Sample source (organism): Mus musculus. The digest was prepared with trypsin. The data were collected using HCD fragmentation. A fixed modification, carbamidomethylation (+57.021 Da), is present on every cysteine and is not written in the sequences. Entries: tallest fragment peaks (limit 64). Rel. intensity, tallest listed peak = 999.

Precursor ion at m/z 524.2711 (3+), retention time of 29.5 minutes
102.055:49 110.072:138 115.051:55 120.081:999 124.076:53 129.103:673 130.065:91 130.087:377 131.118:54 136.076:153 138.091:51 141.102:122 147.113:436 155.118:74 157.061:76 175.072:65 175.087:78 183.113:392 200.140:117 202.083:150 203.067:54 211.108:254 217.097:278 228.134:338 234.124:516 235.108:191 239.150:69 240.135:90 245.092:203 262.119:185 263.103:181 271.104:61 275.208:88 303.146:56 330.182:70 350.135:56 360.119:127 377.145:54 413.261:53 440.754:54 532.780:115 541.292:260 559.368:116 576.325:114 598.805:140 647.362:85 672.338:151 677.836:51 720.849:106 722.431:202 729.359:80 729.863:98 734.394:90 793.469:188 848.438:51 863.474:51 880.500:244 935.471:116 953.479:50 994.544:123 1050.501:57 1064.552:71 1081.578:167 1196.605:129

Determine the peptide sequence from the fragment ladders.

Precursor neutral mass is 1569.791 Da (m/z 524.2711, charge state 3+).

y series, read from the C-terminus, beginning at water plus a proton (19.018):
y1 147.113: +128.095 = K
y2 275.208: +128.095 = K
y4 559.368: +284.160 = a mass that would fit Q + R
y5 722.431: +163.063 = Y
y6 793.469: +71.038 = A
y7 880.500: +87.031 = S
y8 994.544: +114.044 = N
y9 1081.578: +87.034 = S
y10 1196.605: +115.027 = D
From the last y ion to the intact peptide (MH+): 374.19 = a stretch of undetermined residues

Sequence with mass gaps: {374.19}DSNSAY{284.160}KK.

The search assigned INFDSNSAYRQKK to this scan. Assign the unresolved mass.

The gap of 374.19 is INF, calculated 374.195.
The gap of 284.160 is RQ, calculated 284.160.
Whole peptide: calculated 1569.790 Da, measured 1569.791.

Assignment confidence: 99%
Peak assignments: 147.11 y1 +K, 275.21 y2 +K, 559.37 y4 +RQ, 722.43 y5 +Y, 793.47 y6 +A, 880.50 y7 +S, 440.75 y7(2+), 994.54 y8 +N, 1081.58 y9 +S, 541.29 y9(2+), 1196.61 y10 +D, 598.81 y10(2+), 672.34 y11(2+) +F, 729.36 y12(2+) +N, 228.13 b2 +IN, 129.10 y1-18, 130.09 y1-17, 863.47 y7-17, 1064.55 y9-17, 532.78 y9-17(2+), 720.85 y12-17(2+), 211.11 b2-17, 200.14 a2, 175.07 DS-28 internal, 202.08 SN internal, 203.07 DS internal, 234.12 NF-28 internal, 235.11 AY internal, 262.12 NF internal, 263.10 FD internal, 350.14 FDS internal, 377.15 NFD internal, 413.26 RQK internal, 576.33 YRQK internal, 120.08 imm. F, 136.08 imm. Y, 729.86 y12(2+)+i